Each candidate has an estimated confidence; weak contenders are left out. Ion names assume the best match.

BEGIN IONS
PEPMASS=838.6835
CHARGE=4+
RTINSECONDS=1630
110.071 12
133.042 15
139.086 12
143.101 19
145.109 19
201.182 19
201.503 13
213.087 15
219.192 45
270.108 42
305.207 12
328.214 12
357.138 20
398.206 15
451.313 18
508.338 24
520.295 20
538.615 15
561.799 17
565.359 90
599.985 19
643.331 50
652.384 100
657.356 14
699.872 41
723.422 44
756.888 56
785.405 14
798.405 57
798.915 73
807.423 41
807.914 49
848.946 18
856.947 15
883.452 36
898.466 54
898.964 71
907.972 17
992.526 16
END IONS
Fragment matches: 451.313 (y1 +K(+304.21)), 508.338 (y2 +G), 565.359 (y3 +G), 652.384 (y4 +S), 723.422 (y5 +A), 883.452 (y6 +C(+57.02)), 520.295 (b2 +(+304.21)-TN), 657.356 (b3 +H), 561.799 (b8^2), 643.331 (b9^2 +Y), 699.872 (b10^2 +L), 756.888 (b11^2 +N), 807.423 (b12^2 +T), 538.615 (b12^3), 856.947 (b13^2 +V), 798.405 (b12-H2O^2), 798.915 (b12-NH3^2), 898.466 (b14-H2O^2), 898.964 (b14-NH3^2), 270.108 (internal PDG), 357.138 (internal SPDG), 110.071 (imm(H)), 133.042 (imm(C(cam)))
Assignment: (+304.21)-TNHIGHTGYLNTVTVSPDGSLC(+57.02)ASGGK(+304.21)
Reliability: near certain
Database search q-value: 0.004
Precursor neutral mass: 3350.705 Da

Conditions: Digested with trypsin. Analysis was carried out on Q Exactive.